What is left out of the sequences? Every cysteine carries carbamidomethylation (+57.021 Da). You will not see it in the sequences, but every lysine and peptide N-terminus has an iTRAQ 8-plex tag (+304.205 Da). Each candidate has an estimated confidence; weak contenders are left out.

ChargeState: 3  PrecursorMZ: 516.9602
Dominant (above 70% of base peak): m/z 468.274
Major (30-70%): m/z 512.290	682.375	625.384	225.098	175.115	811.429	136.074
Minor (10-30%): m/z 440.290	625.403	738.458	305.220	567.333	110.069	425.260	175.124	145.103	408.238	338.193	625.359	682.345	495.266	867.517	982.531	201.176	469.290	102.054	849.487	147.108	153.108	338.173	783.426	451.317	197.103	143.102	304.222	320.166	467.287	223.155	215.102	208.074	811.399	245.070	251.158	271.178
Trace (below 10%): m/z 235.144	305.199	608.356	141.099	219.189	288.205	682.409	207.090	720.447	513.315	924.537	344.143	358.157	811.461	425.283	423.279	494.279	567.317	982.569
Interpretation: YVDELLSHLR
Probability correct: 99%
PTMs: only the fixed ones
Matched intensity: 57%
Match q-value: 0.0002
Measured neutral mass: 1547.859 Da
Matched peaks:
| m/z | ion |
|---|---|
| 102.054 | Imm-E |
| 110.069 | Imm-H |
| 136.074 | Imm-Y |
| 197.103 | internal SH-CO |
| 207.090 | internal SH-H2O |
| 215.102 | internal VD |
| 225.098 | internal SH |
| 271.178 | y2-NH3 |
| 288.205 | y2 |
| 344.143 | internal VDE |
| 408.238 | y3-NH3 |
| 425.260 | y3 |
| 468.274 | b1 |
| 494.279 | y4-H2O |
| 495.266 | y4-NH3 |
| 512.290 | y4 |
| 567.333 | b2 |
| 608.356 | y5-NH3 |
| 625.384 | y5 |
| 682.375 | b3 |
| 720.447 | y6-H2O |
| 738.458 | y6 |
| 811.429 | b4 |
| 849.487 | y7-H2O |
| 867.517 | y7 |
| 982.531 | y8 |

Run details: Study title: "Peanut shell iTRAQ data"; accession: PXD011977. Species: Arachis hypogaea. Proteolysis: trypsin. Tandem mass spectra were obtained on TripleTOF 5600.